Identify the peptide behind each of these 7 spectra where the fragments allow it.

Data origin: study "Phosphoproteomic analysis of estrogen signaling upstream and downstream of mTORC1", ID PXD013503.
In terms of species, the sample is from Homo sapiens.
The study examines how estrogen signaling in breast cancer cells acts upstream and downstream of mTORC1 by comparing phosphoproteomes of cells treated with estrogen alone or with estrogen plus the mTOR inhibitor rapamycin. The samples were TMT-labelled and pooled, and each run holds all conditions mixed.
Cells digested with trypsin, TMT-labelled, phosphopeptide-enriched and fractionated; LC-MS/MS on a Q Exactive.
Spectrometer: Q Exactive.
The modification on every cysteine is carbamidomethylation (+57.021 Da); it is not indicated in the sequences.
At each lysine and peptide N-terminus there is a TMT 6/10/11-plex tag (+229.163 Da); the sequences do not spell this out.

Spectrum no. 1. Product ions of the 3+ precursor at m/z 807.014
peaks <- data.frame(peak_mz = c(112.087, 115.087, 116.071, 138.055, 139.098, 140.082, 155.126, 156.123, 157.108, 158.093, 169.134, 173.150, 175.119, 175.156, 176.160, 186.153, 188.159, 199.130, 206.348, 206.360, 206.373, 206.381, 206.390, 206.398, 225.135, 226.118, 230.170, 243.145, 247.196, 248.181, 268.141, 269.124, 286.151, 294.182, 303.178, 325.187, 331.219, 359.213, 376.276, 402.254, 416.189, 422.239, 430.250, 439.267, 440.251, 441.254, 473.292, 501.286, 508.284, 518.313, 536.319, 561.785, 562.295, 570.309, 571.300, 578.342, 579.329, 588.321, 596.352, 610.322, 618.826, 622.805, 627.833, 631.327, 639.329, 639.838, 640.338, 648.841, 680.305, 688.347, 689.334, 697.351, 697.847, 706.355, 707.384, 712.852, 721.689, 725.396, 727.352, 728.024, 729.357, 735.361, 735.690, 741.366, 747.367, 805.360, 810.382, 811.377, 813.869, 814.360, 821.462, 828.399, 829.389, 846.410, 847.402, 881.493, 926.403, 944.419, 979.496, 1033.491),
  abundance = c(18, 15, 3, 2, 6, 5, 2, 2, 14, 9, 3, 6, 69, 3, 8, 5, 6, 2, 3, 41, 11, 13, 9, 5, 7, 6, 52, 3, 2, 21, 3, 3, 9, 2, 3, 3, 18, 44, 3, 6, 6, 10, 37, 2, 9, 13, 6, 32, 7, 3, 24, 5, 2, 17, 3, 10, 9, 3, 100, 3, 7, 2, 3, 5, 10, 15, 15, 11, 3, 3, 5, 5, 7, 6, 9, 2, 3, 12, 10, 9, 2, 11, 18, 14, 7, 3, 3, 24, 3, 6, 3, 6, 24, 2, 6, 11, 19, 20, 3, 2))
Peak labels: no assignments
Match: no reliable match

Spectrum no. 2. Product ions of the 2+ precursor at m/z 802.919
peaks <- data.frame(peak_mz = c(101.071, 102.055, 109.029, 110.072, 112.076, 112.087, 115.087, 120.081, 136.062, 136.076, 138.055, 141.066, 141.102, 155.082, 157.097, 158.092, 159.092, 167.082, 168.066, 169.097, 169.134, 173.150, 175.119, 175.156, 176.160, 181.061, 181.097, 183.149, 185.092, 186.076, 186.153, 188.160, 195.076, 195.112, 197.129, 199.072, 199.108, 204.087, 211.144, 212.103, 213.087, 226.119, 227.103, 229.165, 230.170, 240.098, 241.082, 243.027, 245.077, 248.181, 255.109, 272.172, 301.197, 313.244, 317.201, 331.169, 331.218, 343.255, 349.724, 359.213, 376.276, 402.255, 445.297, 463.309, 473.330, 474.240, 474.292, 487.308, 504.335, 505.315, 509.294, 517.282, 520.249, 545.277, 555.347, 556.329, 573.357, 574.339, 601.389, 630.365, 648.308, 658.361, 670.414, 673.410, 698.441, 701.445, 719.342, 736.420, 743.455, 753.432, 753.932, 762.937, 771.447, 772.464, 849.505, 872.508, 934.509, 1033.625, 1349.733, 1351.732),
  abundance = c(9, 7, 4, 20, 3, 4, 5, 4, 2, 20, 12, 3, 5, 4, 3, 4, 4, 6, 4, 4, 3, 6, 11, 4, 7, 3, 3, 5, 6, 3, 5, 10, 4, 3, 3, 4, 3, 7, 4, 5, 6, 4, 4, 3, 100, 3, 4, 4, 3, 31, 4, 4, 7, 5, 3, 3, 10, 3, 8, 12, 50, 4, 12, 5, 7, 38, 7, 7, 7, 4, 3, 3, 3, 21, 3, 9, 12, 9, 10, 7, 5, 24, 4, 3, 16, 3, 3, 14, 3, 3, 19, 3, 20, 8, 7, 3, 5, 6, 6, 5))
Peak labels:
101.071  imm. Q
102.055  imm. E
136.076  imm. Y
230.170  intact tag
331.218  a1
359.213  b1
376.276  y1
445.297  y2-H3PO4
474.240  b2
517.282  a3
545.277  b3
573.357  y3-H3PO4
630.365  a4
658.361  b4
736.420  y4-H3PO4
743.455  a5
753.432  b5-H2O
753.932  prec-H3PO4^2
771.447  b5
849.505  y5-H3PO4
934.509  b6
1033.625  y7-H3PO4
Match: EDALLYQS(+79.97)K, near certain, 99%
PTMs: phosphorylation on S8 | Intensity explained: 48%

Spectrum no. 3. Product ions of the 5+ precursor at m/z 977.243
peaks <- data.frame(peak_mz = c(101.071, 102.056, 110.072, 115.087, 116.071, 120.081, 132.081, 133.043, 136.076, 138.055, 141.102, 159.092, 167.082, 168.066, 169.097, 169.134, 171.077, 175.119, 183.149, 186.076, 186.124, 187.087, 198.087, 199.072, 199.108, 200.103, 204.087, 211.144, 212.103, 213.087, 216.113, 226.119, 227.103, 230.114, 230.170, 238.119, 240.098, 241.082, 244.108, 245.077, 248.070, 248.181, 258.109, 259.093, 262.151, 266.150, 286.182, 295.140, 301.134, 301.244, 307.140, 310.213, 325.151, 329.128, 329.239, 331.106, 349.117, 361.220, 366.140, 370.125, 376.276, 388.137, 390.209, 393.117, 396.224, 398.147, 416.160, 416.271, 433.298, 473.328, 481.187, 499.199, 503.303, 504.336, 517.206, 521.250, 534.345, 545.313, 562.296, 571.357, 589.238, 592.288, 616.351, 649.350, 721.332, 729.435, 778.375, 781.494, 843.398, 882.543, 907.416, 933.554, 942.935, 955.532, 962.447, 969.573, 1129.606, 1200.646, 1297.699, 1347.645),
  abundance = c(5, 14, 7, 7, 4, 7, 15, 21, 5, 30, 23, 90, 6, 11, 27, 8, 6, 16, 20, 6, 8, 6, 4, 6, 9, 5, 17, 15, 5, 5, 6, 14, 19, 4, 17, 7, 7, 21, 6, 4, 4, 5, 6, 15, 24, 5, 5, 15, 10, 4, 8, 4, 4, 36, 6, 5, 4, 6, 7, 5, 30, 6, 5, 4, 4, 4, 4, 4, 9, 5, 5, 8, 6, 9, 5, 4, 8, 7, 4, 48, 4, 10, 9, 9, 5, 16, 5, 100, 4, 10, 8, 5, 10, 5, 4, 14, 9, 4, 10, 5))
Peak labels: no assignments
Match: no peptide assigned

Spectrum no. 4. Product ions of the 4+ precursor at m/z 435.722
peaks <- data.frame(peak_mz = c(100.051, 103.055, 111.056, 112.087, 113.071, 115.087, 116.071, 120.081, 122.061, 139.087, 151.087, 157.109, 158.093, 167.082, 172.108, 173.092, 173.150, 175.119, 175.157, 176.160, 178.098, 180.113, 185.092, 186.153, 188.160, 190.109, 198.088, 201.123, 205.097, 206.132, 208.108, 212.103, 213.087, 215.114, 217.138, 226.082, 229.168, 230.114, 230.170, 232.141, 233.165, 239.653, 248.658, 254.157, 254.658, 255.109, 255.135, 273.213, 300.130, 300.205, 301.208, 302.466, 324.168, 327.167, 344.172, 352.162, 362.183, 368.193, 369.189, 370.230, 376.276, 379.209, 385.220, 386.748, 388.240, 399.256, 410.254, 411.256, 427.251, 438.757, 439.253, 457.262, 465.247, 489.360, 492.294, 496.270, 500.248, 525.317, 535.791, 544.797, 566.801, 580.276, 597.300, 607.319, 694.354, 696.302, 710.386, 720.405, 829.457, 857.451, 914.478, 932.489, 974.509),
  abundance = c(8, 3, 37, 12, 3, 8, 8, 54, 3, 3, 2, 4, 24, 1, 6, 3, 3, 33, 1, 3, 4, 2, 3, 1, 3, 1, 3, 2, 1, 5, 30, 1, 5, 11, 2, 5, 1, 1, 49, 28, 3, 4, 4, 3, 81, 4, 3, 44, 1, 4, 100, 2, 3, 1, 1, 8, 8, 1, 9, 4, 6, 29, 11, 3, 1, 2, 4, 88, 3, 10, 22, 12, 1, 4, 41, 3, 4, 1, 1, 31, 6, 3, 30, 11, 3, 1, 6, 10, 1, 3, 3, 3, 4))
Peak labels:
112.087  imm. R-NH3
120.081  imm. F
157.109  y1-H2O
158.093  y1-NH3
175.119  y1
185.092  internal-PD-CO
190.109  y3^2
205.097  internal-FG
213.087  internal-PD
215.114  y2-NH3
230.170  intact tag
232.141  y2
273.213  a1
301.208  b1
362.183  y3-NH3
369.189  internal-PDR
370.230  b2-H2O
379.209  y3
385.220  internal-DRI
388.240  b2
438.757  y7^2
457.262  b3-H3PO4
492.294  y4
496.270  y8^2
500.248  internal-DRID
535.791  y9-H2O^2
544.797  y9^2
597.300  internal-PDRID
607.319  y5
694.354  internal-PPDRID
710.386  internal-PDRIDI
720.405  y6
974.509  y8-NH3
Match: ASS(+79.97)PPDRIDIFGR, near certain, 98%
PTMs: phosphorylation on S3 | Intensity explained: 58%

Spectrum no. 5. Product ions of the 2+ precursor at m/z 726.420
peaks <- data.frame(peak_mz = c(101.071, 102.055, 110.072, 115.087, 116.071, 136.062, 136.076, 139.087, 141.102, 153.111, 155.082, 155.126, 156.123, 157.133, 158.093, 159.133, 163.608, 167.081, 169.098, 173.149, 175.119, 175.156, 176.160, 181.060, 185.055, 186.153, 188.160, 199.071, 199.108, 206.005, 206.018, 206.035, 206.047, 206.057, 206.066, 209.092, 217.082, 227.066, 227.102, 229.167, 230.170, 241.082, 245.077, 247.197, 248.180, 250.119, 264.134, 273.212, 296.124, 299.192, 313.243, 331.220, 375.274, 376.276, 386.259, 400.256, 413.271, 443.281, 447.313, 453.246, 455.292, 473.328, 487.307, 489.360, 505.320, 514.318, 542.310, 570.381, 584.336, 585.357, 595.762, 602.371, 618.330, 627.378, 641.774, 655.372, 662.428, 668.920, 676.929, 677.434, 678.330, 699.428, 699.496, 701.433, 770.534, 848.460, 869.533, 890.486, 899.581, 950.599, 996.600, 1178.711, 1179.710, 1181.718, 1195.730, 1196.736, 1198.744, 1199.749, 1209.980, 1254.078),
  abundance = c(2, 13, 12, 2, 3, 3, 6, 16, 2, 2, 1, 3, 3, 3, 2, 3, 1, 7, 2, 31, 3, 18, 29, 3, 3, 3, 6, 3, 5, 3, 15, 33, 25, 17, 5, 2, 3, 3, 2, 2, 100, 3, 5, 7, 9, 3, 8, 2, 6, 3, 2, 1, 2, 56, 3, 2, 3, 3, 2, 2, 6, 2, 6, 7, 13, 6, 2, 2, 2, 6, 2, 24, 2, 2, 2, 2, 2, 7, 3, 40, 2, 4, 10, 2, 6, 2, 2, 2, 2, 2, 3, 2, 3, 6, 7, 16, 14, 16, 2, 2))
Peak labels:
102.055  imm. E
230.170  intact tag
376.276  y1
455.292  b2-H3PO4
489.360  y2
584.336  b3-H3PO4
655.372  b4-H3PO4
677.434  prec-H3PO4^2
699.496  y4
770.534  y5
899.581  y6
Match: S(+79.97)REAPILK, near certain, 99%
PTMs: phosphorylation on S1 | Intensity explained: 32%

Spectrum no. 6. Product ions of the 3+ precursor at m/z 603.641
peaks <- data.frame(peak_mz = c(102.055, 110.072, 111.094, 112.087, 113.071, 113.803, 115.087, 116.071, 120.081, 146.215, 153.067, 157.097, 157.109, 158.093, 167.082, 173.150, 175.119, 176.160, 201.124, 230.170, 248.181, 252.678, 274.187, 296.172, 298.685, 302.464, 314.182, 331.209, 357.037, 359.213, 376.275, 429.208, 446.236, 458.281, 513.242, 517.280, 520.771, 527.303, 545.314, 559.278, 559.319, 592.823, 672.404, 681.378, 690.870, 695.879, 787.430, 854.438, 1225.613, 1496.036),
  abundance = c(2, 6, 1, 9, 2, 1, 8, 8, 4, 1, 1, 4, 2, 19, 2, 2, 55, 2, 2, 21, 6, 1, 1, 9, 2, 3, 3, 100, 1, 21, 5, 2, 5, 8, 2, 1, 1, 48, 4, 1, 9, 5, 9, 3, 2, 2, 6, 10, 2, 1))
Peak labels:
102.055  imm. E
112.087  imm. R-NH3
157.097  internal-GV
157.109  y1-H2O
158.093  y1-NH3
175.119  y1
230.170  intact tag
274.187  y2
314.182  y3-NH3
331.209  y3
359.213  b1
429.208  y4-NH3
446.236  y4
458.281  b2
513.242  internal-PGSRD
527.303  b3-H3PO4
559.319  y5
592.823  y11^2
672.404  y6
681.378  b5-H3PO4
690.870  b11-H3PO4^2
787.430  y7
Match: EVS(+79.97)PGSRDILDGVR, very likely, 85% or EVSPGS(+79.97)RDILDGVR, long shot, 10%
PTMs: phosphorylation on S3 | Intensity explained: 79%

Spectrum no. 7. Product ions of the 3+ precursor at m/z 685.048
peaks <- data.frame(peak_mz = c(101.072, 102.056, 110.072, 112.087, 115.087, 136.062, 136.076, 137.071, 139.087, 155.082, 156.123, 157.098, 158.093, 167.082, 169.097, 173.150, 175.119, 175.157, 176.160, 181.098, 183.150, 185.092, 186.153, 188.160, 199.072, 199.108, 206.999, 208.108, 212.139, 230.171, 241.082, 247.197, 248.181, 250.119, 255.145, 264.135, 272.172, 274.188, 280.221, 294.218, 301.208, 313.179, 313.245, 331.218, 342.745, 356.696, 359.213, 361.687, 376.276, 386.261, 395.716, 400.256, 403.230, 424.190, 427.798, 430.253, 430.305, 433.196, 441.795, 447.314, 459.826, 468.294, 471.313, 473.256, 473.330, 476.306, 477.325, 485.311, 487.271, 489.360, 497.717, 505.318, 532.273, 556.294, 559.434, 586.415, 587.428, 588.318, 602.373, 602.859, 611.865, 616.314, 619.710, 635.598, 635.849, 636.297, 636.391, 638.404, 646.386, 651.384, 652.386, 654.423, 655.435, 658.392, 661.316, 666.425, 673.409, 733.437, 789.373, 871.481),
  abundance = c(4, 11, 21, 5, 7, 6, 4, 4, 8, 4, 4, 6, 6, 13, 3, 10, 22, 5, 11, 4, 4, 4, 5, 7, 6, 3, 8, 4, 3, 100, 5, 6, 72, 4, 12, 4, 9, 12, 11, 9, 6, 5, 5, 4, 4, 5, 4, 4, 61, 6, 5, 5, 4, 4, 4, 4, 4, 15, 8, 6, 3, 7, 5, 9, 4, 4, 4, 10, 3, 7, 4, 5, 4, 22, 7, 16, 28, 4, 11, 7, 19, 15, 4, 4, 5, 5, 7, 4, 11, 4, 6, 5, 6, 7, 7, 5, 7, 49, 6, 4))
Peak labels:
112.087  imm. R-NH3
158.093  y1-NH3
175.119  y1
230.171  intact tag
255.145  y2-NH3
272.172  y2
294.218  b1^2
342.745  b2^2
441.795  b4^2
468.294  y4
476.306  b5-H2O^2
485.311  b5^2
559.434  a1
587.428  b1
611.865  b8-H3PO4^2
652.386  prec-H3PO4^3
733.437  y7
Match: KPPTSPSS(+79.97)PPAPVPR, toss-up, 60% or KPPTS(+79.97)PSSPPAPVPR, long shot, 25% or KPPTSPS(+79.97)SPPAPVPR, long shot, 10%